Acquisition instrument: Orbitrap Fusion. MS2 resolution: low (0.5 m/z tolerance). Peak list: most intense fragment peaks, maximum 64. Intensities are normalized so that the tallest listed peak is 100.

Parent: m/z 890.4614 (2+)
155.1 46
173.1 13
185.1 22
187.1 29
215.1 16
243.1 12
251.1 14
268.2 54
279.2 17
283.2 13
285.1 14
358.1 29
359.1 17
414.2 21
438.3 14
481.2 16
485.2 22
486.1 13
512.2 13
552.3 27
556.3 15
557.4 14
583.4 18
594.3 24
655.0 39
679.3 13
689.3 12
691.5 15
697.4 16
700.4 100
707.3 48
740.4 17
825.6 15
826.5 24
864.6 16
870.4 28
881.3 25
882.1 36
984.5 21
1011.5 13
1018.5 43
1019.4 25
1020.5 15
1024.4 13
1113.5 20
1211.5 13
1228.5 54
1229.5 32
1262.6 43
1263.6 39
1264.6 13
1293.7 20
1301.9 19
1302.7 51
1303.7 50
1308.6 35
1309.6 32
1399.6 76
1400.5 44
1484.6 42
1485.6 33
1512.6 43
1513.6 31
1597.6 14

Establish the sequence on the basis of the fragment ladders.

The neutral mass of the precursor (m/z 890.4614, 2+) is 1778.908 Da.

y series, read from the C-terminus, beginning at water plus a proton (19.018):
y? 155.1: +136.1 = unidentified residues
y? 268.2: +113.1 = L/I
y? 438.3: +170.1 = a gap that could be A + V, or G + L/I
y? 552.3: +114.0 = N
The whole peptide (MH+) lies 1227.6 above the last y ion, matching unidentified residues

Starting from a proton (1.007), the b series reads from the N-terminus:
b? 481.2: +480.2 = unidentified residues
b? 594.3: +113.1 = L/I
b? 707.3: +113.0 = L/I
b? 870.4: +163.1 = Y
b? 984.5: +114.1 = N
b? 1113.5: +129.0 = E
b? 1228.5: +115.0 = D
b? 1399.6: +171.1 = a gap that could be G + N
b? 1512.6: +113.0 = L/I
The whole peptide (MH+ - H2O) lies 249.3 above the last b ion, matching unidentified residues

Between the cleavages of b 1399.6 and y 438.3, by the precursor mass: 57.0 = G

So far the sequence reads <gap 480.2>LLYNEDNGLL<gap 136.1>, with masses in place of the unread parts. I and L are not distinguished.

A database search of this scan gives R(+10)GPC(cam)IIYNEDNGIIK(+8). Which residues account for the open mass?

480.2 Da is R(+10)GPC(cam), whose residues add up to 480.214.
136.1 Da is K(+8), whose residues add up to 136.109.
Calculated mass 1778.910 Da; observed 1778.908 Da.

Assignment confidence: secure
Ions assigned: 155.1 (y1), 268.2 (y2), 438.3 (y4), 552.3 (y5), 481.2 (b4), 594.3 (b5), 707.3 (b6), 870.4 (b7), 984.5 (b8), 1113.5 (b9), 1228.5 (b10), 1399.6 (b12), 700.4 (b12^2+), 1512.6 (b13), 251.1 (y2-NH3), 689.3 (b6-H2O), 1211.5 (b10-NH3), 679.3 (a6), 881.3 (precursor-H2O^2+), 1229.5 (b10 isotope), 1400.5 (b12 isotope), 1513.6 (b13 isotope)